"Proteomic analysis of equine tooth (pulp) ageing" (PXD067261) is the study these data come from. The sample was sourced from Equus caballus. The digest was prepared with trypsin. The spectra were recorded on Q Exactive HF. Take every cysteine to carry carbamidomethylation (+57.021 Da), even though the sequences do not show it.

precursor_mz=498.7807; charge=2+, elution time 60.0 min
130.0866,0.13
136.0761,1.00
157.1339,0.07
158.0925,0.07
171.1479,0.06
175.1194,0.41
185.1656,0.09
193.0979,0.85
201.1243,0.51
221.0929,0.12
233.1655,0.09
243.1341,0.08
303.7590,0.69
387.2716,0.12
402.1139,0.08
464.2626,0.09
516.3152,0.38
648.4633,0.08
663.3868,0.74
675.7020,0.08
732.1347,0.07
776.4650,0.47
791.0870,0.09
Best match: GYLFELVR (confidence 0.99)
Modifications: none | Elemental formula: C48H73N11O12 | Error: +2.8 ppm | Intensity explained: 67% | Backbone bonds with an ion: 5 of 7 | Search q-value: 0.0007 | Order not fixed by the main ion series: G1-Y2, L6-V7
Assignments:
mz,ion
136.0761,immonium Y
193.0979,a2
663.3868,y5
776.4650,y6
175.1194,y1
516.3152,y4
387.2716,y3
221.0929,b2
243.1341,int(EL)
158.0925,y1-NH3